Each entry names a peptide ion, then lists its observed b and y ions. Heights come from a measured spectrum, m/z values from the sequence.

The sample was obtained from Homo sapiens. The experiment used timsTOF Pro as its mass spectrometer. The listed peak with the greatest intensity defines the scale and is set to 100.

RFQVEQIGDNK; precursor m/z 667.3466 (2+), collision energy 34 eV
261.156;28 = y2
304.177;68 = b2
376.183;32 = y3
432.235;20 = b3
433.204;79 = y4
531.304;83 = b4
546.288;100 = y5
660.346;49 = b5
674.347;10 = y6
788.405;36 = b6
901.489;62 = b7
902.458;25 = y8
958.510;24 = b8
1073.537;53 = b9
1177.585;25 = y10

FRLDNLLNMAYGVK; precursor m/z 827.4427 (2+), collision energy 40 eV
246.181;55 = y2
303.203;24 = y3
304.177;45 = b2
417.261;46 = b3
466.266;100 = y4
532.288;32 = b4
537.303;48 = y5
646.331;47 = b5
668.344;17 = y6
759.415;34 = b6
782.387;48 = y7
872.499;38 = b7
895.471;34 = y8
986.542;50 = b8
1008.555;39 = y9
1117.582;31 = b9
1122.598;21 = y10
1188.619;36 = b10
1237.625;37 = y11
1408.704;9 = b12
1507.773;31 = b13

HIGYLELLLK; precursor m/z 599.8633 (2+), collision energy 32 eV
251.150;64 = b2
260.197;33 = y2
308.172;25 = b3
373.281;26 = y3
471.235;31 = b4
486.365;19 = y4
584.319;80 = b5
615.408;24 = y5
713.362;61 = b6
728.492;24 = y6
826.446;38 = b7
891.555;21 = y7
939.530;5 = b8
948.576;100 = y8
1052.614;17 = b9
1061.661;21 = y9